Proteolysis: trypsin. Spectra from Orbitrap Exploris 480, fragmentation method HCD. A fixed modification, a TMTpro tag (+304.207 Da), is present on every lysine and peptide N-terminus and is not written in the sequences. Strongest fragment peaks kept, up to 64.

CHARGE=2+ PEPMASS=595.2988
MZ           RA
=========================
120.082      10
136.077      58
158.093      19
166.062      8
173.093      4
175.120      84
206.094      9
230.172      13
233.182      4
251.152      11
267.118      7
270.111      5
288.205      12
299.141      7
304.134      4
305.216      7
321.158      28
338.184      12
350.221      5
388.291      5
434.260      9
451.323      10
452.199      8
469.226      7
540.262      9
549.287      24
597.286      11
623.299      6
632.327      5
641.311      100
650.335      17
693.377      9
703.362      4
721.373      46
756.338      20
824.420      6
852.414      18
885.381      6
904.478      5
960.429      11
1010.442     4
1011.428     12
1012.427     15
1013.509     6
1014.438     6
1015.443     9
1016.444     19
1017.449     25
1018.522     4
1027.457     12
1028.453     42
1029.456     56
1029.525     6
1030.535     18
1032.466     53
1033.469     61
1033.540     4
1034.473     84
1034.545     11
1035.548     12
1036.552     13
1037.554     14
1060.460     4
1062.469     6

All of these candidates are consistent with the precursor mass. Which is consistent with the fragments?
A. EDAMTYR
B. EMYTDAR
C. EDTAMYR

EDTAMYR, option C. Number of matched b and y ions: 8 for A, 3 for B and 12 for C.

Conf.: 99%
Explained peaks: y5 641.311, y1 175.120, imm(Y) 136.077, b4 721.373, y5(2+) 321.158, b2 549.287, y6 756.338, y1-17 158.093, b5 852.414, b3 650.335, y2 338.184, b1 434.260, y4 540.262, a4 693.377, y3-17 452.199, tag ion 305.216, y3 469.226, a5 824.420, y5-18 623.299, b3-18 632.327, internal-TA 173.093, b4-18 703.362, internal-TAM 304.134